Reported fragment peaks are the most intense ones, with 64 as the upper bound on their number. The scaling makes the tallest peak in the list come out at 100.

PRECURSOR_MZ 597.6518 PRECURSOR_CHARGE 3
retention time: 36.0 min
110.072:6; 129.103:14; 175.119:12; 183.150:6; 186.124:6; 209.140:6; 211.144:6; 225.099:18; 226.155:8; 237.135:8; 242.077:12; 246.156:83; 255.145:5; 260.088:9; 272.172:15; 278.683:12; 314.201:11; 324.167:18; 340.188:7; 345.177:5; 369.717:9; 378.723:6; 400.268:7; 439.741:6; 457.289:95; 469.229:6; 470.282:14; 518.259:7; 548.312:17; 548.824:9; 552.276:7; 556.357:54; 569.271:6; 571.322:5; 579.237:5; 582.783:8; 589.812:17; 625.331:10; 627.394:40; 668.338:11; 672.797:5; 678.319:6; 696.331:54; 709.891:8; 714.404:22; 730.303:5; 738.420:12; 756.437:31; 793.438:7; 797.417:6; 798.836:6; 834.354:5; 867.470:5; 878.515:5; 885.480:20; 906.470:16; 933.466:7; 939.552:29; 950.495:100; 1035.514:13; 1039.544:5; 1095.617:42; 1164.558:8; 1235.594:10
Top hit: GSDISHVPLEEAVGKPR [firm]
Modified residues: none
Elemental formula: C77H127N23O26
Mass error: +0.7 ppm
Matched intensity: 63%
Bond coverage: 12 of 16
Residues the ladder does not order: S2-D3, S5-V7, P8-L9
Marked peaks: 110.072 is H immonium; 175.119 is y1; 183.150 is internal PL-CO; 186.124 is internal GK; 209.140 is internal HV-CO; 211.144 is internal PL; 225.099 is internal SH; 226.155 is internal KP; 237.135 is internal HV; 242.077 is b3-H2O; 255.145 is y2-NH3; 260.088 is b3; 272.172 is y2; 278.683 is y5++; 314.201 is y6++; 324.167 is internal SHV; 340.188 is internal PLE; 369.717 is y7-H2O++; 378.723 is y7++; 400.268 is y3; 457.289 is y4; 469.229 is internal PLEE; 518.259 is b10++; 548.312 is y10++; 556.357 is y5; 582.783 is b11++; 627.394 is y6; 668.338 is a7; 678.319 is b7-H2O; 696.331 is b7; 709.891 is y13++; 738.420 is y7-H2O; 756.437 is y7; 867.470 is y16++; 885.480 is y8; 906.470 is b9; 1035.514 is b10; 1095.617 is y10; 1164.558 is b11; 1235.594 is b12
Further peaks fit a co-eluting peptide: RELPELPDAR (2+), giving 246.156 is y2; 571.322 is y5; 625.331 is b5; 797.417 is y7; 950.495 is b8; 1039.544 is y9

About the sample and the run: The sample was taken from Moorella thermoacetica ATCC 39073. Sample conditions: strain: ATCC 39073. Digested with trypsin. MS instrument: Orbitrap Fusion Lumos | fragmentation: HCD.